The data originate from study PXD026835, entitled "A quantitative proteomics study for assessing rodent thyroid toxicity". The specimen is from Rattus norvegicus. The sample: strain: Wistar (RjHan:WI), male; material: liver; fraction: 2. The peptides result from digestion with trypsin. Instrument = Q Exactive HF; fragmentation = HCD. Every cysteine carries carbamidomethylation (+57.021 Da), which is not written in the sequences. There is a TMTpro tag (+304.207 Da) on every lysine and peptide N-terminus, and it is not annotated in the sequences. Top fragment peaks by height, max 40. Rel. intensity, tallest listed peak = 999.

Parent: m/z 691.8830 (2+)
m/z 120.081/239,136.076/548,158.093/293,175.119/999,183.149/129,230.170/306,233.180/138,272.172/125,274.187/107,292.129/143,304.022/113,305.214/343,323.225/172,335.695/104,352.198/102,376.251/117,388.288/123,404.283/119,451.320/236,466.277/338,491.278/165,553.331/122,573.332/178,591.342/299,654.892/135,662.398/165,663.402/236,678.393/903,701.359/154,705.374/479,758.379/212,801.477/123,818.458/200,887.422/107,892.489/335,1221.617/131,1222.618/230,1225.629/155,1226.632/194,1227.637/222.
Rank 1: ADVDLYQVR [0.99]
PTMs: only the fixed ones | Chemical formula: C55[13C]7H100N14[15N]2O19 | Calculated monoisotopic mass: 1381.7526 Da | Error: -0.8 ppm | Intensity explained: 49% | Measured neutral mass: 1381.751 Da
Fragment annotation:
  175.119 y1
  678.393 y5
  136.076 Imm-Y
  705.374 b4
  305.214 whole tag
  892.489 y7
  158.093 y1-NH3
  818.458 b5
  491.278 b2
  292.129 internal YQ
  376.251 b1
  274.187 y2